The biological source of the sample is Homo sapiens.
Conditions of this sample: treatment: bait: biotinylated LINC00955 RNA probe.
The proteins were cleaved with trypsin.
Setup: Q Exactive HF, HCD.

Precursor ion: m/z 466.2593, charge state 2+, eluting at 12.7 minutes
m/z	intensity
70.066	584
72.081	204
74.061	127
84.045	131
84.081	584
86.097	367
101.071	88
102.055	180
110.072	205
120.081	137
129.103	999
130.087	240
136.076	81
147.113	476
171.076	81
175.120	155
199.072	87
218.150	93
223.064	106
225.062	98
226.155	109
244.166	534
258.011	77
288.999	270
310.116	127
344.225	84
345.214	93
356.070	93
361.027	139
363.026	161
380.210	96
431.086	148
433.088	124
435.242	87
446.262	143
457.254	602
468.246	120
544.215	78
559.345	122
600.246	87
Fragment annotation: 147.113: y1 +K, 244.166: y2 +P, 345.214: y3 +T, 446.262: y4 +T, 559.345: y5 +I, 344.225: y6²⁺ +K, 129.103: y1-H2O, 130.087: y1-NH3, 226.155: y2-H2O, 468.246: b4-H2O, 102.055: a1, 457.254: parent-H2O²⁺, 70.066: P immonium, 74.061: T immonium, 84.045: E-H2O immonium, 84.081: K-NH3 immonium, 86.097: L/I immonium
Proposed sequence: EDKITTPK (prob. 0.99)
Modifications: none | Precursor error: +2.0 ppm | Intensity explained: 66% | Bonds covered: 6 of 7 | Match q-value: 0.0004 | Source protein: AN1-type zinc finger protein 5 (ZFAND5, O76080) | Residues: 109-116 | Species: Homo sapiens | Observed mass: 930.504 Da | Order not fixed by the main ion series: E1-D2